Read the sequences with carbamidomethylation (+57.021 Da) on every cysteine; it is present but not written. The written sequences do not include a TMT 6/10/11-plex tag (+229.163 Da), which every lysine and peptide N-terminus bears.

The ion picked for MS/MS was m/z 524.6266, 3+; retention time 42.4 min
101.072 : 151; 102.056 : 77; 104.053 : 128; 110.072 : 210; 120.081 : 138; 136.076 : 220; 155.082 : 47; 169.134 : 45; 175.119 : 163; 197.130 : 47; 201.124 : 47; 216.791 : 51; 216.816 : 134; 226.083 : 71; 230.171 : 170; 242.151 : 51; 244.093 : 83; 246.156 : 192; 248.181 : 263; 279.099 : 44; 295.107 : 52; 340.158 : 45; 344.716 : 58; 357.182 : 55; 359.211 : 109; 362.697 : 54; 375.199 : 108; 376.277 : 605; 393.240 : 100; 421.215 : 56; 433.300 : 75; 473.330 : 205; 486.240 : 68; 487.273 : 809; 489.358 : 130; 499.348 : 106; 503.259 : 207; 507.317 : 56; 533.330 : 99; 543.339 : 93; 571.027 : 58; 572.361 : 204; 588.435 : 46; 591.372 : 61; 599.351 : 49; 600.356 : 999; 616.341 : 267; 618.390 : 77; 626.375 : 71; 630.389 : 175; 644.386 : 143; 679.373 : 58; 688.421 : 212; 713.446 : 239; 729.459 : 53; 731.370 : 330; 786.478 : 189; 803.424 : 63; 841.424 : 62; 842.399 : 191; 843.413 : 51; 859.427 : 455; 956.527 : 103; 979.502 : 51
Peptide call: EQLIQDLQEAR
Estimated probability: 99%
Other contenders: none
Modified residues: only the fixed ones
Chemical formula: C64[13C]4H115N18[15N]O23
Theoretical neutral mass: 1570.8518 Da
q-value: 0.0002
Observed mass: 1570.858 Da
What each peak is: 175.119 y1+; 246.156 y2+; 375.199 y3+; 503.259 y4+; 616.341 y5+; 731.370 y6+; 859.427 y7+; 359.211 b1+; 487.273 b2+; 600.356 b3+; 713.446 b4+; 956.527 b6+; 841.424 y7-H2O+; 842.399 y7-NH3+; 421.215 y7-H2O++; 572.361 a3+; 242.151 QL internal; 244.093 QD internal; 101.072 imm Q; 102.056 imm E; 230.171 cleaved tag
Looks chimeric with: GVLMVGPPGTGK/3 at m/z 524.32, with 376.277 y1+; 433.300 y2+; 499.348 b3+; 630.389 b4+; 688.421 y5+; 729.459 b5+; 786.478 b6+

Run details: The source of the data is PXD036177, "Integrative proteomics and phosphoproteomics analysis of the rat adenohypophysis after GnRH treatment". The sample was obtained from Rattus norvegicus. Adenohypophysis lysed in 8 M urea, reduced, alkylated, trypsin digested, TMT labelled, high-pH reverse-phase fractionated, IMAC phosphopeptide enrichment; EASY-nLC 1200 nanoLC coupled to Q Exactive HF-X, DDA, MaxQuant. Conditions of this sample: material: adenohypophysis; multiplexed conditions: negative control and GnRH (gonadorelin) treated. Digestion of the proteins employed trypsin. Ions fragmented via HCD.